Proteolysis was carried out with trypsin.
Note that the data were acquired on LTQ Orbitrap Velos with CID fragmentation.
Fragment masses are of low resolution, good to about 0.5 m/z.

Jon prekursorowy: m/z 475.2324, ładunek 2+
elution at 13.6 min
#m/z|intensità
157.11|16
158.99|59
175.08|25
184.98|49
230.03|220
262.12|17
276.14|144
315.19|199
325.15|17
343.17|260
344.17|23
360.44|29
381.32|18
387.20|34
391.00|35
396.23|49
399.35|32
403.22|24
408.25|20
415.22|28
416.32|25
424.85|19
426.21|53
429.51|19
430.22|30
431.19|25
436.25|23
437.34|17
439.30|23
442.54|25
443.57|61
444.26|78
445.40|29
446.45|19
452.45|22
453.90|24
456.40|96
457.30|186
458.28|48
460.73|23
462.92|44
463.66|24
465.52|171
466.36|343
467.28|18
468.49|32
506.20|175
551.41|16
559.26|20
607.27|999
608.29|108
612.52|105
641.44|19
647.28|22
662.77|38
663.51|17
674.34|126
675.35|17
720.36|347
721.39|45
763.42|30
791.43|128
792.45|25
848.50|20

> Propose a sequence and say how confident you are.
1. TGAITDDTR [confident]

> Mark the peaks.
* 158.99 = b2
* 175.08 = y1
* 230.03 = b3
* 276.14 = y2
* 315.19 = a4
* 325.15 = b4-H2O
* 343.17 = b4
* 396.23 = y7++
* 426.21 = b5-H2O
* 444.26 = b5
* 445.40 = b5 isotope
* 466.36 = parent-H2O++
* 506.20 = y4
* 559.26 = b6
* 607.27 = y5
* 608.29 = y5 isotope
* 674.34 = b7
* 675.35 = b7 isotope
* 720.36 = y6
* 721.39 = y6 isotope
* 791.43 = y7
* 792.45 = y7 isotope

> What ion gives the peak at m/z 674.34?
Ion: b7. m/z: 674.34. Corresponds to the first 7 residues (TGAITDD), charge 1+.

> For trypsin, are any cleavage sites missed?
None.

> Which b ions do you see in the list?
b2, b3, b4, b5, b6 and b7.

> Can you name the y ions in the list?
y1, y2, y4, y5, y6 and y7.